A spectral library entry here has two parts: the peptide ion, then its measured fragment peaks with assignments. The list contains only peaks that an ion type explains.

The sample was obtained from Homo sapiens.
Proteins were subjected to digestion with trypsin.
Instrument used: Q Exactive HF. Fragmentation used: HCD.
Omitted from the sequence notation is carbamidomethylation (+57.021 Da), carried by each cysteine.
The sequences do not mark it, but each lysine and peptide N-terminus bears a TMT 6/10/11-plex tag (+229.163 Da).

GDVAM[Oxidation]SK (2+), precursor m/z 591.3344
559.335/100 [prec-CH4SO²⁺], 230.170/53 [tag ion], 402.219/48 [b2]
473.292/26 [a3], 376.276/22 [y1], 572.325/19 [b4]
463.308/18 [y2], 501.287/18 [b3], 617.382/16 [y4-CH4SO]
546.345/16 [y3-CH4SO], 716.450/12 [y5-CH4SO], 655.361/9 [b5-CH4SO]
374.224/8 [a2], 544.329/8 [a4], 287.192/5 [b1]
742.393/4 [b6-CH4SO], 831.477/4 [y6-CH4SO], 259.197/2 [a1]
Assignment confidence: high, 99%

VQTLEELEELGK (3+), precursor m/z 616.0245
433.297/100 [y2], 929.514/76 [b6], 230.170/59 [tag ion]
800.471/52 [b5], 376.276/44 [y1], 558.345/38 [b3]
671.429/29 [b4], 546.381/27 [y3], 457.297/20 [b2]
329.238/19 [b1], 259.092/19 [internal EE], 675.423/17 [y4]
241.082/16 [internal EE-H2O], 215.139/14 [internal TL], 243.134/12 [internal LE]
301.244/12 [a1], 901.519/12 [a6], 197.128/11 [internal TL-H2O]
1042.598/9 [b7], 540.334/9 [b3-H2O], 804.466/8 [y5]
225.123/6 [internal LE-H2O], 772.477/6 [a5], 657.411/6 [y4-H2O]
643.435/6 [a4], 231.097/6 [internal EE-CO], 653.419/5 [b4-H2O]
530.350/5 [a3], 1171.641/5 [b8]
Assignment confidence: high, 99%

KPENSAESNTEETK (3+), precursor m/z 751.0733
230.170/100 [tag ion], 587.428/43 [b1], 477.323/40 [y2]
606.366/34 [y3], 607.842/32 [b7²⁺], 376.275/32 [y1]
507.802/31 [b5²⁺], 543.321/24 [b6²⁺], 735.408/23 [y4]
407.265/16 [b3²⁺], 836.455/15 [y5], 1037.530/15 [y7]
464.286/14 [b4²⁺], 708.379/13 [b9²⁺], 559.433/13 [a1]
651.358/12 [b8²⁺], 294.218/9 [b1²⁺], 745.399/8 [prec-NH3³⁺]
588.356/7 [y3-H2O], 927.566/7 [b4], 950.496/6 [y6]
717.397/6 [y4-H2O], 1166.573/6 [y8], 642.353/6 [b8-H2O²⁺]
341.145/6 [internal PEN], 1085.637/5 [b6], 1664.785/5 [y13]
1014.597/5 [b5], 498.796/5 [b5-H2O²⁺], 227.102/4 [internal PE]
231.097/4 [internal TE], 699.873/4 [b9-NH3²⁺], 699.375/4 [b9-H2O²⁺]
813.522/4 [b3], 1214.677/4 [b7], 202.082/4 [internal NS]
Assignment confidence: high, 99%

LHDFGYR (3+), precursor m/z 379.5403
110.072/100 [H immonium], 230.170/59 [tag ion], 343.254/53 [b1]
315.259/32 [a1], 136.076/26 [Y immonium], 120.081/26 [F immonium]
175.119/22 [y1], 395.204/19 [y3], 542.272/19 [y4]
193.097/17 [internal GY-CO], 240.660/14 [b2²⁺], 158.092/13 [y1-NH3]
235.108/10 [internal DF-CO], 657.299/8 [y5], 298.174/7 [b3²⁺]
321.156/6 [y2-NH3], 480.313/5 [b2], 595.340/5 [b3]
338.182/5 [y2], 221.092/4 [internal GY], 452.318/3 [a2]
112.087/3 [R-NH3 immonium], 525.245/3 [y4-NH3], 263.103/3 [internal DF]
320.124/2 [internal DFG], 253.093/2 [internal HD], 639.287/2 [y5-H2O]
205.097/1 [internal FG], 640.272/1 [y5-NH3]
Assignment confidence: high, 99%